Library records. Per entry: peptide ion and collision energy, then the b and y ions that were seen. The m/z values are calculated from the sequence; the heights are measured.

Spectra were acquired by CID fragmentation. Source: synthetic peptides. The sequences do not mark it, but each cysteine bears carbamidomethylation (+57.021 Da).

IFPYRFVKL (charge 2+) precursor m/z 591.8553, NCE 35
260.197 = 6 <y2>
261.160 = 11 <b2>
412.726 = 2 <b6(2+)>
462.261 = 100 <b7(2+)>
506.334 = 3 <y4>
521.276 = 2 <b4>
526.308 = 28 <b8(2+)>
535.313 = 22 <y8(2+)>
662.435 = 2 <y5>
824.445 = 1 <b6>
825.498 = 3 <y6>
922.551 = 37 <y7>
923.514 = 21 <b7>
1051.609 = 1 <b8>

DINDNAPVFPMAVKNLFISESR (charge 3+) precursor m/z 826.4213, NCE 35
343.161 = 1 <b3>
458.188 = 2 <b4>
478.226 = 1 <y4>
547.304 = 1 <y9(2+)>
572.231 = 2 <b5>
591.310 = 2 <y5>
632.356 = 1 <y11(2+)>
643.268 = 12 <b6>
697.877 = 1 <y12(2+)>
738.378 = 4 <y6>
746.403 = 11 <y13(2+)>
813.901 = 2 <b15(2+)>
819.937 = 1 <y14(2+)>
869.471 = 2 <y15(2+)>
870.443 = 2 <b16(2+)>
917.998 = 100 <y16(2+)>
953.516 = 26 <y17(2+)>
965.505 = 3 <y8>
986.458 = 2 <b9>
1010.538 = 20 <y18(2+)>
1068.051 = 15 <y19(2+)>
1125.073 = 27 <y20(2+)>

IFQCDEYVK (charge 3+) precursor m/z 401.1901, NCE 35
147.113 = 16 <y1>
246.181 = 21 <y2>
261.160 = 26 <b2>
389.218 = 21 <b3>
471.205 = 100 <y7(2+)>
538.287 = 21 <y4>
544.740 = 5 <y8(2+)>

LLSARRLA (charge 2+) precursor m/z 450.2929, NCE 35
203.139 = 4 <y2>
227.175 = 36 <b2>
258.174 = 4 <y4(2+)>
293.693 = 9 <y5(2+)>
314.207 = 6 <b3>
337.209 = 19 <y6(2+)>
349.227 = 100 <b6(2+)>
359.240 = 19 <y3>
385.245 = 4 <b4>
393.751 = 53 <y7(2+)>
405.769 = 49 <b7(2+)>
515.341 = 4 <y4>
541.346 = 9 <b5>
586.378 = 11 <y5>
673.410 = 15 <y6>
697.447 = 4 <b6>
786.494 = 4 <y7>

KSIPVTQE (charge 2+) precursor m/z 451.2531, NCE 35
148.060 = 7 <y1>
216.134 = 2 <b2>
276.119 = 9 <y2>
313.697 = 2 <b6(2+)>
329.218 = 68 <b3>
377.167 = 25 <y3>
426.271 = 4 <b4>
476.235 = 3 <y4>
525.340 = 33 <b5>
573.288 = 100 <y5>
626.387 = 16 <b6>
686.372 = 3 <y6>
754.446 = 24 <b7>